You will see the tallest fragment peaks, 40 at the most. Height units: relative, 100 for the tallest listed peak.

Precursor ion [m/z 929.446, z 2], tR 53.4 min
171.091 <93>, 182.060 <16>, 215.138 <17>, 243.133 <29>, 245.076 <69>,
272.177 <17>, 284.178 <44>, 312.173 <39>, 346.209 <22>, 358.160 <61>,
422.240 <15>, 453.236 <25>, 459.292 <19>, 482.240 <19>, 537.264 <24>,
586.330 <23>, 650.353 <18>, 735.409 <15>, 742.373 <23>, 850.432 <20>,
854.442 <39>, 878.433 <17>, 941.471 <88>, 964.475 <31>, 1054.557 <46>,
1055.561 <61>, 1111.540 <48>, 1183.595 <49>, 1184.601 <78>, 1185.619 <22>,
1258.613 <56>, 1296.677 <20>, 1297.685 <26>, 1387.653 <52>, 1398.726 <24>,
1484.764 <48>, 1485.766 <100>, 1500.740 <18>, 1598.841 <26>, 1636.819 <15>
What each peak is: 245.08 -> b2; 346.21 -> y3; 358.16 -> b3; 453.24 -> b4-H2O; 459.29 -> y4; 735.41 -> y6; 850.43 -> y7; 964.48 -> y8; 1111.54 -> y9; 1258.61 -> y10; 1387.65 -> y11; 1500.74 -> y12
Sequence: EDIIEFFNDFELAQK
Estimated confidence: near certain, 99%
PTMs: none; Formula: C86H124N18O28; Calculated mass: 1856.8832 Da; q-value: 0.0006; Observed mass: 1856.877 Da

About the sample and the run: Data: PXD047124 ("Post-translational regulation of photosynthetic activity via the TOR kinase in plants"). In terms of species, the sample is from Nicotiana benthamiana. Experimental condition: material: leaf; treatment: vehicle (DMSO). Protein digestion was performed with trypsin. Instrument used: Q Exactive. Fragmentation used: HCD.